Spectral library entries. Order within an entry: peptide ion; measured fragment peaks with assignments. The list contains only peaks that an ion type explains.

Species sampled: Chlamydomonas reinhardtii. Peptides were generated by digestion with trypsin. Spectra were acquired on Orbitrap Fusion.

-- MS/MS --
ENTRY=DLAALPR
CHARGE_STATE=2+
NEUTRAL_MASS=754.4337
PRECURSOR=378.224
# Product m/z, Height, annotation
175.119, 8.2, y1
201.123, 100.0, a2
229.118, 12.8, b2
255.145, 30.5, y2-NH3
272.171, 9.6, y2
300.155, 5.7, b3
385.256, 6.5, y3
456.292, 20.8, y4
527.330, 74.3, y5
Reliability: probable

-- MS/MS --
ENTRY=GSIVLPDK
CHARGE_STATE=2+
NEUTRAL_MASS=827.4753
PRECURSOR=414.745
# Product m/z, Height, annotation
130.086, 6.4, y1-NH3
147.113, 13.5, y1
185.165, 19.5, internal IV-CO
213.087, 7.6, internal PD
213.160, 8.9, internal IV
240.134, 18.1, b3-H2O
262.139, 8.1, y2
359.192, 100.0, y3
472.276, 36.5, y4
571.345, 29.3, y5
684.429, 11.1, y6
Reliability: confident

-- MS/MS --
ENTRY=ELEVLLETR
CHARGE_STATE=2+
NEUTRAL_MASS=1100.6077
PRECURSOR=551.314
# Product m/z, Height, annotation
86.097, 31.0, imm. L/I
102.055, 22.6, a1
215.139, 24.3, a2
243.132, 19.4, b2
276.167, 19.5, y2
354.164, 31.7, b3-H2O
518.290, 69.3, y4
631.374, 100.0, y5
730.439, 25.2, y6
859.477, 31.4, y7
Reliability: probable